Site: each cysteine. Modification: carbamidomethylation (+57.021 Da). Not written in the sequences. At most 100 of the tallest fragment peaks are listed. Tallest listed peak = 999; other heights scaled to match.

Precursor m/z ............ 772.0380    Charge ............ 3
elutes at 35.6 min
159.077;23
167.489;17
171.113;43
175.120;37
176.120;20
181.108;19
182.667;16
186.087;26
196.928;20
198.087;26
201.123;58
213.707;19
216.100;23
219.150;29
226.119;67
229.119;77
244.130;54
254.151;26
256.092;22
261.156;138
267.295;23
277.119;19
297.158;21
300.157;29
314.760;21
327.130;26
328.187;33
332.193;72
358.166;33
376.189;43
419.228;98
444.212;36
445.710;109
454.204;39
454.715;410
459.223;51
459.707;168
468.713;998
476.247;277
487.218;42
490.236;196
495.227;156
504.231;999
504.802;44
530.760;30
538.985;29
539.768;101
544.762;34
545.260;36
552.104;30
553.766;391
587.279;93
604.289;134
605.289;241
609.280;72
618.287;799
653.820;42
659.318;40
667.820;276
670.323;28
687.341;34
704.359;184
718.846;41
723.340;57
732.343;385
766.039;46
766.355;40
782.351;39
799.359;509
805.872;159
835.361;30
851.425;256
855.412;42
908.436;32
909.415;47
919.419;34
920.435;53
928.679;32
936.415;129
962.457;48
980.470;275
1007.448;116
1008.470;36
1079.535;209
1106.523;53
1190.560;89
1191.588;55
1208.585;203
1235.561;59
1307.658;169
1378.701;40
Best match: EGERPTEHAVEVEFVEGSANK
Reliability: firm
PTMs: none; Formula: C98H152N28O37; Monoisotopic mass: 2313.0873 Da; Matched intensity: 80%; Bonds covered: 14 of 20; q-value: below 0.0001; Measured neutral mass: 2313.092 Da; Stretches of unproven order: E1-T6, N20-K21
Ions assigned:
261.16 y2
332.19 y3
419.23 y4
476.25 y5
605.29 y6
704.36 y7
851.43 y8
980.47 y9
1079.54 y10
1208.59 y11
1307.66 y12
670.32 b6
799.36 b7
936.42 b8
468.71 b8++
1007.45 b9
504.23 b9++
1106.52 b10
553.77 b10++
1235.56 b11
618.29 b11++
667.82 b12++
732.34 b13++
805.87 b14++
855.41 b15++
244.13 y2-NH3
459.22 y5-NH3
587.28 y6-H2O
962.46 y9-H2O
1190.56 y11-H2O
454.20 b4-H2O
459.71 b8-H2O++
495.23 b9-H2O++
544.76 b10-H2O++
609.28 b11-H2O++
723.34 b13-H2O++
159.08 a2
766.04 precursor-H2O+++
766.36 precursor-NH3+++
171.11 internal AV
186.09 internal AN
198.09 internal GSA-H2O
201.12 internal VE-CO
216.10 internal GSA
229.12 internal VE
277.12 internal EF
300.16 internal AVE
328.19 internal VEV
376.19 internal VEF
545.26 b10-H2O++ M+1

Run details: The protein sample was treated with trypsin for digestion. The technique used to fragment the peptides was HCD.